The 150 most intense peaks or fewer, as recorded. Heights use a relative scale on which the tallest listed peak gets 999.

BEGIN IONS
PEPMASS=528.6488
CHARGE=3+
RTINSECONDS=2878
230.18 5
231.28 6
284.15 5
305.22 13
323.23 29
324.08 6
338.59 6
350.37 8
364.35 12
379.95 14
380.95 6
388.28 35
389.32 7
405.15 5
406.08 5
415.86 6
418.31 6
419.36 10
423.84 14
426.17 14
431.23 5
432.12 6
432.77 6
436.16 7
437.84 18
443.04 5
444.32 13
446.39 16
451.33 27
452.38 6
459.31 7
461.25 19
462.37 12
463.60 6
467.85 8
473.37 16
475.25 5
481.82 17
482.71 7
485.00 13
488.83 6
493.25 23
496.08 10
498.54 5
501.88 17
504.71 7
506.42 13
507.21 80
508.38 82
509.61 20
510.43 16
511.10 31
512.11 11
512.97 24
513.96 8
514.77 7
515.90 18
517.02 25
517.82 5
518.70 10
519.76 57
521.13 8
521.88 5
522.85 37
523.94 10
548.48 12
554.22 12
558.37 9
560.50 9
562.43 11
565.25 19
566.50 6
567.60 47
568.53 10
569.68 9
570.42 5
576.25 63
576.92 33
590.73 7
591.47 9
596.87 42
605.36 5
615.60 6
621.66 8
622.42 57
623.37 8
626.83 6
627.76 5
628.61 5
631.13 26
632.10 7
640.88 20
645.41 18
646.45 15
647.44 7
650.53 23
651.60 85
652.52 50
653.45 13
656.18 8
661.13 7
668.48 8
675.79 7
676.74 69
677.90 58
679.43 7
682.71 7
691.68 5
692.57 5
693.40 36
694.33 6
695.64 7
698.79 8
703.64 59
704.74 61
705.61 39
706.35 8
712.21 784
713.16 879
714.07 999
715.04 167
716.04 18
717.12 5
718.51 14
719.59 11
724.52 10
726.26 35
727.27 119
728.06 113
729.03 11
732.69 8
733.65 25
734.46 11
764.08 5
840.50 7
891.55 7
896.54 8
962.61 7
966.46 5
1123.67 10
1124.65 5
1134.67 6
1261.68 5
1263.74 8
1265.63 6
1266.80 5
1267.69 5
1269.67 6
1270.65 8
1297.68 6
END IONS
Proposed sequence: (+304.21)-RPWFAGNK(+304.21)
Assignment confidence: strong, 90%
Next best: nothing close
PTMs: a TMTpro tag on the N-terminus and a TMTpro tag on K8
Calculated monoisotopic mass: 1582.9229 Da
Share of listed intensity explained: 6%
Bonds covered: 3 of 7
Order not shown by the fragments: R1-F4, G6-N7
Marked peaks: 451.33 y(1)+, 622.42 y(3)+, 693.40 y(4)+, 567.60 b(7)++, 727.27 b(3)-NH3+, 522.85 parent-H2O+++, 452.38 y(1)+ iso1, 623.37 y(3)+ iso1, 694.33 y(4)+ iso1

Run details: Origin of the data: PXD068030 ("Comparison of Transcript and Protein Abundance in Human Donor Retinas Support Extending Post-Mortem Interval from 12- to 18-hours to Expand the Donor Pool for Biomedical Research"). The sample comes from Homo sapiens. Conditions of this sample: material: retina (macular punch inferior to fovea); mixed in multiplex: post-mortem interval 12 h and 18 h, 7 donors; fraction: high pH fraction 40% acetonitrile. Proteolytic enzyme: trypsin. Spectra were recorded on Orbitrap Eclipse using CID fragmentation. Fragment m/z values are accurate only to about 0.5.